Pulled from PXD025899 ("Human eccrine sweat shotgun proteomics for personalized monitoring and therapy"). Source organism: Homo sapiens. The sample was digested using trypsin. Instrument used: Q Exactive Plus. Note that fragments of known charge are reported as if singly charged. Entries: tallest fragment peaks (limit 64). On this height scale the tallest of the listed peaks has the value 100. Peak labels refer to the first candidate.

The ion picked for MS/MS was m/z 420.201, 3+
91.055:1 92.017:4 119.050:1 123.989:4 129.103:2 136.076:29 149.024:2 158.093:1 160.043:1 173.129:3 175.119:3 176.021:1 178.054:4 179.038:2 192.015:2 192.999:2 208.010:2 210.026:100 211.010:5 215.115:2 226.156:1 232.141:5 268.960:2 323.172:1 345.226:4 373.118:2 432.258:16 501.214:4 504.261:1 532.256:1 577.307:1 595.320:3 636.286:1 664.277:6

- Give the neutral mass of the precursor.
  Subtract 1.00728 from the m/z and multiply the result by 3: 1257.581 Da.

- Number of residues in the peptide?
  10 amino acid residues.

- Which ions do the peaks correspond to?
  Y immonium	136.076
y4	432.258
b5	664.277
y2	232.141
b4	501.214
y3	345.226
y5	595.320
y1	175.119
int PDC(cam)	373.118
y2-NH3	215.115
y1-NH3	158.093
b3-H2O	323.172
b2	226.156
a5	636.286
y5-H2O	577.307

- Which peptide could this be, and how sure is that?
  KPDC(cam)YYSIGR
Chance of being right: 0.99

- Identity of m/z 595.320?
  m/z 595.320 is assigned as y5, that is, the last 5 residues (YSIGR), charge 1+.